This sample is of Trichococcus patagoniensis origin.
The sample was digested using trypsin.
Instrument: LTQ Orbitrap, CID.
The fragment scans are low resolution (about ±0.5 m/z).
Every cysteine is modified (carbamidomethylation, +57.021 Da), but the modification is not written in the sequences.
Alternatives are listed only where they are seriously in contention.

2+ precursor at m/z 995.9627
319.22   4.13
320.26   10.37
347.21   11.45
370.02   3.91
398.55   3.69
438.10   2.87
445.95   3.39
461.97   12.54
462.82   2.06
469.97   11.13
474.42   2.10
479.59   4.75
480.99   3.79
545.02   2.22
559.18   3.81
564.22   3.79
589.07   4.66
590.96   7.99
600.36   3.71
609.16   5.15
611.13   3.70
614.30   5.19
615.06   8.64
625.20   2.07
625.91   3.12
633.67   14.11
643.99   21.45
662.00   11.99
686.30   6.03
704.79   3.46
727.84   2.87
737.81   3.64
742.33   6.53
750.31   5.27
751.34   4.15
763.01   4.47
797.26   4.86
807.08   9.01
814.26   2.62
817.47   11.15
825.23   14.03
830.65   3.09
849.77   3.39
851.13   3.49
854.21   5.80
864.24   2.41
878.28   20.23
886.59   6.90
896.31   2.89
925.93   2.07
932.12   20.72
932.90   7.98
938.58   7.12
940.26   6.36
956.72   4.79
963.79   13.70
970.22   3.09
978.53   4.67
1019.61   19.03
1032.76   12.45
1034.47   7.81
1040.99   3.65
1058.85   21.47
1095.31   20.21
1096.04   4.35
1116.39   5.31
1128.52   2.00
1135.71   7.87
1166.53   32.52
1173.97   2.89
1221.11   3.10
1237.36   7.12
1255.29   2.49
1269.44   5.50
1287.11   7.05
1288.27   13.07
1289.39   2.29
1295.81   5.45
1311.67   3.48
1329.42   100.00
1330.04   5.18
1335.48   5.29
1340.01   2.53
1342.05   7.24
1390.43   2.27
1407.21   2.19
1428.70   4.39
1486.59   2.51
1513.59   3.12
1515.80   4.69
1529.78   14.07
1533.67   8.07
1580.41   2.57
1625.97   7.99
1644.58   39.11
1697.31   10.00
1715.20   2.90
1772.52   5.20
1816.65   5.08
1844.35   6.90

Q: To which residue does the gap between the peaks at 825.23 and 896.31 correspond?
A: Subtraction gives 71.08, which matches the residue mass of alanine (A) (71.04).

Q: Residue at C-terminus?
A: R = arginine.

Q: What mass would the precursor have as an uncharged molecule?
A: With 1.00728 as the proton mass, (m/z − 1.00728) × 2 = 1989.911 Da.

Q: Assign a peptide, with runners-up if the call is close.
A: AM[+15.9949]GADTVYAYDIDEIATR (0.99)

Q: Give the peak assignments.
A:
y3 or b4	347.21
b5	461.97
b5 13C	462.82
b6-H2O	545.02
y5	589.07
b7-H2O	643.99
b7	662.00
y6-H2O	686.30
a8	797.26
b8-H2O	807.08
y7	817.47
b8	825.23
b9-H2O	878.28
b9	896.31
y8	932.12
y9	1095.31
y10	1166.53
b12-H2O	1269.44
y11	1329.42
y12	1428.70
b14-H2O	1513.59
y13	1529.78
y14 or b15	1644.58
b17	1816.65